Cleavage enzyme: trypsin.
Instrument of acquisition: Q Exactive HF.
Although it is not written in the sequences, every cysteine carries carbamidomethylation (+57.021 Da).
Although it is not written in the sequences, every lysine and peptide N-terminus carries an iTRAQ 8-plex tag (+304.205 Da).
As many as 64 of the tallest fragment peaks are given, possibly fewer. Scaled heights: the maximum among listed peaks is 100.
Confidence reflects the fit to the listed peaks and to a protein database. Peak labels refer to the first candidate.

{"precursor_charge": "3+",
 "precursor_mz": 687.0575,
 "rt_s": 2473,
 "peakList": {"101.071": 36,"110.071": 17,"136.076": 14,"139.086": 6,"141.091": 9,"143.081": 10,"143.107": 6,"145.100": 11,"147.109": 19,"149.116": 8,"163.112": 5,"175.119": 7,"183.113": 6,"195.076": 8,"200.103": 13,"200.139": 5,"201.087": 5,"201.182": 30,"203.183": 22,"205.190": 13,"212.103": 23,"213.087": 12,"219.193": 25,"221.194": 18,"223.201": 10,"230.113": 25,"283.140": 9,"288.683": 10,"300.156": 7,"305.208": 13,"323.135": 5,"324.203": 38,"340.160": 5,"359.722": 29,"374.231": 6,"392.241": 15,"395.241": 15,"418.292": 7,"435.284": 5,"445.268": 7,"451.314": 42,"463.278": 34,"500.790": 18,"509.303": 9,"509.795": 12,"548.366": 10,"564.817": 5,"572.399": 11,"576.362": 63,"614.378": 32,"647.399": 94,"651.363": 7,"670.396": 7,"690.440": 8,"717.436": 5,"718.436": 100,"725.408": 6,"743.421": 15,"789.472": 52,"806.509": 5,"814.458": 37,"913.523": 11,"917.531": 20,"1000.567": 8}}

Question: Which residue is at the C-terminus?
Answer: K, lysine.

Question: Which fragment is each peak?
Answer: b5 = 718.436 | b4 = 647.399 | b3 = 576.362 | b6 = 789.472 | y1 = 451.314 | y4 = 814.458 | imm(Q) = 101.071 | b2 = 463.278 | y2 = 614.378 | QT internal = 230.113 | QT-H2O internal = 212.103 | b7 = 917.531 | b1 = 392.241 | y3 = 743.421 | imm(Y) = 136.076 | AQ internal = 200.103 | cleaved tag = 305.208 | y5 = 913.523 | a3 = 548.366 | AA internal = 143.081 | b8-H2O = 1000.567 | a5 = 690.440 | b2-H2O = 445.268 | VAE internal = 300.156 | y3-H2O = 725.408 | a2 = 435.284 | AE internal = 201.087

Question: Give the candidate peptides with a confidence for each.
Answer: {"SALAAAQTQVAEYK": "99%"}

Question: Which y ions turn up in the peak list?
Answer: y1, y2, y3, y4 and y5.